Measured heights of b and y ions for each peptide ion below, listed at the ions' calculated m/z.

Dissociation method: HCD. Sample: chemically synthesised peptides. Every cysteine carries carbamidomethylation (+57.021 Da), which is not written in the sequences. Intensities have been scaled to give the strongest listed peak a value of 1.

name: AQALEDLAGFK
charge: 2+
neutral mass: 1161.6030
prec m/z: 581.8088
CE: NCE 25
│ MZ │ abundance │ assignment │
│ 147.113 │ 0.02 │ y1 │
│ 200.103 │ 0.83 │ b2 │
│ 271.140 │ 0.41 │ b3 │
│ 294.181 │ 0.01 │ y2 │
│ 351.203 │ 0.06 │ y3 │
│ 384.224 │ 0.05 │ b4 │
│ 422.240 │ 0.05 │ y4 │
│ 482.261 │ 0.01 │ y9^2 │
│ 513.267 │ 0.02 │ b5 │
│ 535.324 │ 0.04 │ y5 │
│ 546.290 │ 0.05 │ y10^2 │
│ 650.351 │ 0.12 │ y6 │
│ 779.393 │ 0.32 │ y7 │
│ 892.477 │ 0.34 │ y8 │
│ 963.515 │ 1.00 │ y9 │

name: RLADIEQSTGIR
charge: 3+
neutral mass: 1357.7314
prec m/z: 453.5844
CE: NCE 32
│ MZ │ abundance │ assignment │
│ 175.119 │ 0.09 │ y1 │
│ 223.640 │ 0.01 │ y4^2 │
│ 270.192 │ 0.01 │ b2 │
│ 288.203 │ 0.02 │ y2 │
│ 341.230 │ 0.04 │ b3 │
│ 345.224 │ 0.17 │ y3 │
│ 349.695 │ 0.01 │ b6^2 │
│ 446.272 │ 0.19 │ y4 │
│ 456.257 │ 1.00 │ b4 │
│ 533.304 │ 0.44 │ y5 │
│ 569.341 │ 0.53 │ b5 │
│ 661.363 │ 0.28 │ y6 │
│ 698.383 │ 0.30 │ b6 │
│ 790.405 │ 0.04 │ y7 │
│ 826.442 │ 0.04 │ b7 │

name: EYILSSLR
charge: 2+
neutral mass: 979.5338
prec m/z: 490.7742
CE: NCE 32
│ MZ │ abundance │ assignment │
│ 175.119 │ 0.09 │ y1 │
│ 288.203 │ 0.02 │ y2 │
│ 293.113 │ 0.26 │ b2 │
│ 375.235 │ 0.15 │ y3 │
│ 406.197 │ 0.03 │ b3 │
│ 462.267 │ 0.89 │ y4 │
│ 575.351 │ 1.00 │ y5 │
│ 688.435 │ 0.50 │ y6 │
│ 851.499 │ 0.02 │ y7 │

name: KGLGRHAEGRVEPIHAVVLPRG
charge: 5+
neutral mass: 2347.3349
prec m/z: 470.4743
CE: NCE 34
│ MZ │ abundance │ assignment │
│ 186.124 │ 0.02 │ b2 │
│ 232.140 │ 0.02 │ y2 │
│ 271.176 │ 0.01 │ y5^2 │
│ 329.193 │ 0.37 │ y3 │
│ 424.759 │ 0.11 │ y8^2 │
│ 425.238 │ 0.14 │ b8^2 │
│ 430.906 │ 0.06 │ b12^3 │
│ 442.277 │ 0.47 │ y4 │
│ 453.749 │ 0.01 │ b9^2 │
│ 463.257 │ 0.28 │ b13^3 │
│ 500.632 │ 0.04 │ y14^3 │
│ 500.951 │ 0.38 │ b14^3 │
│ 529.827 │ 0.02 │ y10^2 │
│ 541.346 │ 1.00 │ y5 │
│ 546.638 │ 0.18 │ b15^3 │
│ 570.317 │ 0.10 │ b16^3 │
│ 603.339 │ 0.02 │ b17^3 │
│ 640.414 │ 0.49 │ y6 │
│ 645.855 │ 0.07 │ b12^2 │
│ 694.381 │ 0.08 │ b13^2 │
│ 711.451 │ 0.32 │ y7 │
│ 750.923 │ 0.36 │ b14^2 │
│ 848.510 │ 0.02 │ y8 │

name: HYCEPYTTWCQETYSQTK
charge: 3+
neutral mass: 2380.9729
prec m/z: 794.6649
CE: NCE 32
│ MZ │ abundance │ assignment │
│ 147.113 │ 0.12 │ y1 │
│ 248.160 │ 0.32 │ y2 │
│ 295.605 │ 0.04 │ b4^2 │
│ 301.130 │ 0.33 │ b2 │
│ 344.131 │ 0.07 │ b5^2 │
│ 376.219 │ 0.12 │ y3 │
│ 425.663 │ 0.03 │ b6^2 │
│ 461.160 │ 0.14 │ b3 │
│ 463.251 │ 0.65 │ y4 │
│ 476.187 │ 0.09 │ b7^2 │
│ 572.751 │ 0.06 │ y9^2 │
│ 590.203 │ 1.00 │ b4 │
│ 626.314 │ 0.33 │ y5 │
│ 665.790 │ 0.03 │ y10^2 │
│ 687.255 │ 0.14 │ b5 │
│ 727.362 │ 0.49 │ y6 │
│ 850.319 │ 0.33 │ b6 │
│ 856.405 │ 0.41 │ y7 │
│ 951.367 │ 0.14 │ b7 │
│ 984.463 │ 0.29 │ y8 │
│ 1052.414 │ 0.29 │ b8 │
│ 1144.494 │ 0.46 │ y9 │
│ 1238.494 │ 0.09 │ b9 │
│ 1330.573 │ 0.12 │ y10 │
│ 1398.524 │ 0.03 │ b10 │
│ 1431.621 │ 0.04 │ y11 │
│ 1532.669 │ 0.01 │ y12 │

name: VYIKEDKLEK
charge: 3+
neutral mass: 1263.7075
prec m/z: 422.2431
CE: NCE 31
│ MZ │ abundance │ assignment │
│ 147.113 │ 0.18 │ y1 │
│ 263.139 │ 0.21 │ b2 │
│ 445.253 │ 0.53 │ y7^2 │
│ 501.795 │ 0.34 │ y8^2 │
│ 583.327 │ 0.36 │ y9^2 │
│ 632.361 │ 0.21 │ y5 │
│ 633.361 │ 0.20 │ b5 │
│ 761.404 │ 0.84 │ y6 │
│ 889.499 │ 1.00 │ y7 │

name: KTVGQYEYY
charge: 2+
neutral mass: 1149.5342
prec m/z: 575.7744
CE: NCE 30
│ MZ │ abundance │ assignment │
│ 182.081 │ 0.98 │ y1 │
│ 230.150 │ 0.03 │ b2 │
│ 329.218 │ 0.09 │ b3 │
│ 339.184 │ 0.01 │ b6^2 │
│ 345.145 │ 0.64 │ y2 │
│ 403.706 │ 0.04 │ b7^2 │
│ 514.298 │ 0.19 │ b5 │
│ 637.250 │ 0.01 │ y4 │
│ 677.362 │ 0.22 │ b6 │
│ 806.404 │ 1.00 │ b7 │
│ 969.468 │ 0.51 │ b8 │

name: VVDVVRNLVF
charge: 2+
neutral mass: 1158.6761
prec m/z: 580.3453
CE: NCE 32
│ MZ │ abundance │ assignment │
│ 166.086 │ 0.26 │ y1 │
│ 199.144 │ 0.26 │ b2 │
│ 265.155 │ 0.07 │ y2 │
│ 314.171 │ 0.22 │ b3 │
│ 391.730 │ 0.10 │ b7^2 │
│ 413.239 │ 0.06 │ b4 │
│ 448.272 │ 0.04 │ b8^2 │
│ 648.383 │ 0.08 │ y5 │
│ 668.409 │ 0.04 │ b6 │
│ 747.451 │ 0.19 │ y6 │
│ 782.452 │ 0.33 │ b7 │
│ 846.520 │ 0.15 │ y7 │
│ 895.536 │ 0.58 │ b8 │
│ 961.547 │ 1.00 │ y8 │
│ 994.604 │ 0.20 │ b9 │
│ 1060.615 │ 0.09 │ y9 │

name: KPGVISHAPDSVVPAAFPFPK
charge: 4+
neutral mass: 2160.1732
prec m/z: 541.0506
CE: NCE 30
│ MZ │ abundance │ assignment │
│ 147.113 │ 0.06 │ y1 │
│ 226.155 │ 0.09 │ b2 │
│ 244.166 │ 0.32 │ y2 │
│ 244.647 │ 0.04 │ y4^2 │
│ 318.181 │ 0.02 │ y5^2 │
│ 360.214 │ 0.04 │ b7^2 │
│ 363.861 │ 0.02 │ b11^3 │
│ 382.245 │ 0.02 │ b4 │
│ 391.234 │ 0.02 │ y3 │
│ 395.732 │ 0.06 │ b8^2 │
│ 437.745 │ 1.00 │ y8^2 │
│ 444.259 │ 0.01 │ b9^2 │
│ 487.279 │ 0.02 │ y9^2 │
│ 488.287 │ 0.44 │ y4 │
│ 501.772 │ 0.19 │ b10^2 │
│ 527.280 │ 0.02 │ y15^3 │
│ 545.288 │ 0.60 │ b11^2 │
│ 594.822 │ 0.79 │ b12^2 │
│ 635.355 │ 0.18 │ y5 │
│ 644.356 │ 0.53 │ b13^2 │
│ 678.367 │ 0.01 │ y20^3 │
│ 686.369 │ 0.01 │ y13^2 │
│ 692.883 │ 0.02 │ b14^2 │
│ 706.392 │ 0.32 │ y6 │
│ 719.420 │ 0.04 │ b7 │
│ 728.401 │ 0.05 │ b15^2 │
│ 763.920 │ 0.04 │ b16^2 │
│ 777.429 │ 0.26 │ y7 │
│ 790.457 │ 0.20 │ b8 │
│ 874.482 │ 0.75 │ y8 │
│ 1002.537 │ 0.01 │ b10 │
│ 1089.569 │ 0.02 │ b11 │
│ 1188.637 │ 0.02 │ b12 │
│ 1287.706 │ 0.02 │ b13 │

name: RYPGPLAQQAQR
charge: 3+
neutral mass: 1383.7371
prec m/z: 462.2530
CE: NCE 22
│ MZ │ abundance │ assignment │
│ 175.119 │ 0.13 │ y1 │
│ 251.640 │ 0.06 │ y4^2 │
│ 286.153 │ 0.80 │ b5^2 │
│ 303.178 │ 0.17 │ y2 │
│ 315.670 │ 0.18 │ y5^2 │
│ 320.172 │ 0.13 │ b2 │
│ 342.695 │ 0.39 │ b6^2 │
│ 351.188 │ 0.21 │ y6^2 │
│ 374.215 │ 0.62 │ y3 │
│ 378.214 │ 0.91 │ b7^2 │
│ 442.243 │ 0.27 │ b8^2 │
│ 456.257 │ 0.16 │ y8^2 │
│ 474.246 │ 1.00 │ b4 │
│ 502.273 │ 0.92 │ y4 │
│ 506.272 │ 0.18 │ b9^2 │
│ 533.294 │ 0.09 │ y10^2 │
│ 541.791 │ 0.12 │ b10^2 │
│ 571.299 │ 0.01 │ b5 │
│ 605.820 │ 0.04 │ b11^2 │
│ 630.332 │ 0.83 │ y5 │
│ 684.383 │ 0.88 │ b6 │
│ 701.369 │ 0.67 │ y6 │
│ 755.420 │ 0.43 │ b7 │
│ 814.453 │ 0.10 │ y7 │
│ 883.478 │ 0.10 │ b8 │

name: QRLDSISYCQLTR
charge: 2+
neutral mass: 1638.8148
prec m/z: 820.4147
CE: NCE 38
│ MZ │ abundance │ assignment │
│ 175.119 │ 0.80 │ y1 │
│ 276.167 │ 0.18 │ y2 │
│ 285.167 │ 0.37 │ b2 │
│ 389.251 │ 0.12 │ y3 │
│ 398.251 │ 0.06 │ b3 │
│ 513.278 │ 1.00 │ b4 │
│ 517.309 │ 0.13 │ y4 │
│ 600.310 │ 0.15 │ b5 │
│ 677.340 │ 0.20 │ y5 │
│ 678.335 │ 0.08 │ y11^2 │
│ 713.394 │ 0.21 │ b6 │
│ 756.385 │ 0.04 │ y12^2 │
│ 800.426 │ 0.30 │ b7 │
│ 840.403 │ 0.26 │ y6 │
│ 927.435 │ 0.81 │ y7 │
│ 963.489 │ 0.29 │ b8 │
│ 1040.519 │ 0.24 │ y8 │
│ 1123.520 │ 0.14 │ b9 │
│ 1127.551 │ 0.94 │ y9 │
│ 1242.578 │ 0.33 │ y10 │
│ 1251.579 │ 0.20 │ b10 │
│ 1355.662 │ 0.43 │ y11 │
│ 1364.663 │ 0.06 │ b11 │
│ 1465.710 │ 0.05 │ b12 │